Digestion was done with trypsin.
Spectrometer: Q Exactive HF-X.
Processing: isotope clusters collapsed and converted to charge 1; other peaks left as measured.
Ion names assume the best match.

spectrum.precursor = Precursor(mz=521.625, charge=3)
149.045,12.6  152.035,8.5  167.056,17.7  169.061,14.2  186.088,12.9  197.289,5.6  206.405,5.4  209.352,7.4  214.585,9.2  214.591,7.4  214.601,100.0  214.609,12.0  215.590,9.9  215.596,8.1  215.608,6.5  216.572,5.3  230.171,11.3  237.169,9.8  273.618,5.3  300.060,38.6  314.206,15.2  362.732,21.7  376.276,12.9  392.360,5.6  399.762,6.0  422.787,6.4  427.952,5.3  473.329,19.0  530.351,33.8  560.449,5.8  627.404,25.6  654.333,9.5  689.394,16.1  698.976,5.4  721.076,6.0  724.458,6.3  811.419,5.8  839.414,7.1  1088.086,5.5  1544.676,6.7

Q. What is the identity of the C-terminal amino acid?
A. Lysine, written K.

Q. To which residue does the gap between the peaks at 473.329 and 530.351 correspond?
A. Subtraction gives 57.022, which matches the residue mass of glycine (G) (57.021).

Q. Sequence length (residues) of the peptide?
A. Length: 14 residues.

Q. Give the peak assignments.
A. 169.061 b2-NH3; 186.088 b2; 230.171 intact tag; 237.169 y2^2; 314.206 y4^2; 362.732 y5^2; 376.276 y1; 473.329 y2; 530.351 y3; 627.404 y4; 654.333 b7; 689.394 y12^2; 724.458 y5; 811.419 a9; 839.414 b9

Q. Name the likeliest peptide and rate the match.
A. GQGTGRPGQPPGPK(tmt) (99%)

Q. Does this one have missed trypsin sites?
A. Zero missed sites.

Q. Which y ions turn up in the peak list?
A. y1, y2, y3, y4, y5 and y12.

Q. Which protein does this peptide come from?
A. Helicase SRCAP (SRCAP, Q6ZRS2), residues 2732 to 2745.